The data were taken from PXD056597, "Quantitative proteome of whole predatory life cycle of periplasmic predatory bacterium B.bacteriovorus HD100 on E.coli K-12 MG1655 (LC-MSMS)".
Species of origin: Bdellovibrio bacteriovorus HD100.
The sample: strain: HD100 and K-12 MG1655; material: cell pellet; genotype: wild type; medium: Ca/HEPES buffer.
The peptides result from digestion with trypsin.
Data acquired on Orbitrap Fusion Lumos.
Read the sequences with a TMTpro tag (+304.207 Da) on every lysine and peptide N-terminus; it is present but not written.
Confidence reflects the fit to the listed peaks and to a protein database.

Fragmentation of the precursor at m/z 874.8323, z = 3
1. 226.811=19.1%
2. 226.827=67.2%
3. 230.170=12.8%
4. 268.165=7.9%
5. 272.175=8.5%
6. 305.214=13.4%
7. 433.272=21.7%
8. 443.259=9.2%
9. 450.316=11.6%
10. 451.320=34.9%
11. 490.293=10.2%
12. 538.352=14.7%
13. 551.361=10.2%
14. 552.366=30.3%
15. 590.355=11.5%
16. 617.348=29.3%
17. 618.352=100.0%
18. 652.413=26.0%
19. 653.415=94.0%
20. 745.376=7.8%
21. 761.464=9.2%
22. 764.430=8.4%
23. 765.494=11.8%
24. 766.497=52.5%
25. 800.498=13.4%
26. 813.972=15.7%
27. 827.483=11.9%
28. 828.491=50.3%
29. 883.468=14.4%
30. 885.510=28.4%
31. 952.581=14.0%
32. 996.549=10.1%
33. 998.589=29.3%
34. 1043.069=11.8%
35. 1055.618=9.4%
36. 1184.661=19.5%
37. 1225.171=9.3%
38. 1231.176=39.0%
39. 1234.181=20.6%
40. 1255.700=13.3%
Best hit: QEIGSKFEVLTEDSK [probable]
Elemental formula: C98[13C]21H195N21[15N]6O37
Error: +0.6 ppm
Cleavages seen: 6 of 14
Protein: Ribosomal RNA small subunit methyltransferase E (Bd3271, Q6MI96)
Organism: Bdellovibrio bacteriovorus
Annotation:
* 451.320 = y1
* 433.272 = b1
* 813.972 = b9²⁺
* 538.352 = y2
* 883.468 = y5
* 305.214 = intact tag
* 1043.069 = b13²⁺
* 996.549 = y6
* 764.430 = b8²⁺
Looks chimeric with: QGQPIGLGEASNDTWITTK, 3+, precursor 875.48. Ions: b2 490.293, y2 552.366, b3 618.352, y3 653.415, y4 766.497, b5 828.491, b6 885.510, y5 952.581, b7 998.589, b8 1055.618, b9 1184.661, b10 1255.700